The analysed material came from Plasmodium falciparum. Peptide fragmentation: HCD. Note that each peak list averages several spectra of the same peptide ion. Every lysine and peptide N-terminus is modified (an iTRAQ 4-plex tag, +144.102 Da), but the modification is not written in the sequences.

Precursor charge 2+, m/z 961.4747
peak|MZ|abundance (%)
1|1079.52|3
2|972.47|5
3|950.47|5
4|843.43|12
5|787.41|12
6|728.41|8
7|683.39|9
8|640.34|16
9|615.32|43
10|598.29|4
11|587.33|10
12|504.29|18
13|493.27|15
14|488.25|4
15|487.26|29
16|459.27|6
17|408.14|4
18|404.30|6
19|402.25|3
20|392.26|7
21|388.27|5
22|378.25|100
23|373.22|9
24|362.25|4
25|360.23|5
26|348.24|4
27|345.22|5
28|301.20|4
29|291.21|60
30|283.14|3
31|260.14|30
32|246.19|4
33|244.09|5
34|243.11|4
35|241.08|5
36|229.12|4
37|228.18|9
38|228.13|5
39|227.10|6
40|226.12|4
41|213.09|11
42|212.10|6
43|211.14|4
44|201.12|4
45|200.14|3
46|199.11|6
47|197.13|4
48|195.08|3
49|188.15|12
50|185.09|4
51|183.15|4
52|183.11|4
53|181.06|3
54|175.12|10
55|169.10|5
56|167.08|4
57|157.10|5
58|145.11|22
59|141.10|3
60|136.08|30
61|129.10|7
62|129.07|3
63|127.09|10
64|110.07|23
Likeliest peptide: DLNQIDEYFFDSK
How sure: secure, 99%
Alternative assignments: none close
Modifications: only the fixed ones
Elemental formula: C82[13C]6H128N18[15N]2O28
Matched intensity: 66%
Bond coverage: 12 of 12
Residues the ladder does not order: none
Assignments:
136.08	imm(Y)
145.11	intact tag
200.14	int(LN-CO)
201.12	int(ID-CO)
228.13	int(LN)
229.12	int(ID)
243.11	int(NQ)
260.14	b_1+
291.21	y_1+
345.22	a_2+
360.23	y_2-H2O+
373.22	b_2+
378.25	y_2+
408.14	int(DEY)
459.27	a_3+
487.26	b_3+
493.27	y_3+
587.33	a_4+
598.29	b_4-NH3+
615.32	b_4+
640.34	y_4+
728.41	b_5+
787.41	y_5+
843.43	b_6+
950.47	y_6+
972.47	b_7+
1079.52	y_7+